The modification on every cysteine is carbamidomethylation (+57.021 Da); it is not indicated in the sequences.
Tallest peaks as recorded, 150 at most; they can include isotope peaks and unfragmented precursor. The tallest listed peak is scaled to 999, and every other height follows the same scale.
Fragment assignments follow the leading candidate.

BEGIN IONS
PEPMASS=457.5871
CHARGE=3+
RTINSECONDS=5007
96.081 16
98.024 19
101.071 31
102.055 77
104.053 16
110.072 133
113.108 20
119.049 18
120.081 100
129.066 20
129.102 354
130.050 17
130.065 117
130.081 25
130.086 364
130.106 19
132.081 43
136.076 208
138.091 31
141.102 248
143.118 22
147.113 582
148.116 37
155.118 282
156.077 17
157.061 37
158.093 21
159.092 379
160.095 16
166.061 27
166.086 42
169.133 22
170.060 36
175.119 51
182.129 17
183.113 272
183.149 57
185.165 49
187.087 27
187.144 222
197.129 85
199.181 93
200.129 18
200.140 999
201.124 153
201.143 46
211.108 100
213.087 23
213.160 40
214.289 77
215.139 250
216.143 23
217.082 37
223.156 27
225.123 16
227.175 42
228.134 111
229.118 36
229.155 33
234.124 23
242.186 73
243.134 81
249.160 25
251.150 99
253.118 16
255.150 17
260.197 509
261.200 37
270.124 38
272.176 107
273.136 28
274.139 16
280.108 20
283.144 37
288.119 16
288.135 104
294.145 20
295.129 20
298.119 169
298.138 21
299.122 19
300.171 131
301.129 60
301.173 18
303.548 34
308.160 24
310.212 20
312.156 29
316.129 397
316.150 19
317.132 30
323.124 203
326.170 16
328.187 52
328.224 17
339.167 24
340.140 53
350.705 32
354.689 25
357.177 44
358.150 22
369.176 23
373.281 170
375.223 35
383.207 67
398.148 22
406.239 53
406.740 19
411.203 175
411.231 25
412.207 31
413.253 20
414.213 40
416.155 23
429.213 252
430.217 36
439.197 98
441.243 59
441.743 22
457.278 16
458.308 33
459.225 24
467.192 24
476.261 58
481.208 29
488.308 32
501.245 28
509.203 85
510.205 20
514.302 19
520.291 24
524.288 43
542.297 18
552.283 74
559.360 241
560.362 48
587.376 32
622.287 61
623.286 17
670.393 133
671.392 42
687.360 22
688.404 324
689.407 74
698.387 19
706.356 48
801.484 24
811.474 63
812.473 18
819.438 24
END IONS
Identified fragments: 110.072 Imm-H, 129.102 y1-H2O, 130.086 y1-NH3, 136.076 Imm-Y, 147.113 y1, 148.116 y1 isotope, 159.092 Imm-W, 160.095 Imm-W isotope, 223.156 a2, 242.186 y2-H2O, 251.150 b2, 260.197 y2, 261.200 y2 isotope, 328.187 VID internal, 375.223 y3, 383.207 PWV internal, 414.213 b3, 488.308 y4, 501.245 b4, 587.376 y5
Peptide candidates: {"LHYSPWVIDIK": 0.99}
Modifications: none; Chemical formula: C67H99N15O16; Calculated mass: 1369.7394 Da; Matched intensity: 26%; Cleavages seen: 8 of 10; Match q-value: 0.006; Protein: DUF4393 domain-containing protein (CNH36_01565, A0A0U1MZJ5); Precursor neutral mass: 1369.739 Da; Residues the ladder does not order: L1-H2, P5-W6

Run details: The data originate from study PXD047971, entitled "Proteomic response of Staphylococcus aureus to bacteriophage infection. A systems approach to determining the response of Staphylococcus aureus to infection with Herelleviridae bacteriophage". Material from Staphylococcus aureus was analysed. Recorded for this sample: strain: SA191REV (sequence type 239); material: cells; medium: LB. Protease: trypsin. Instrument = Q Exactive HF.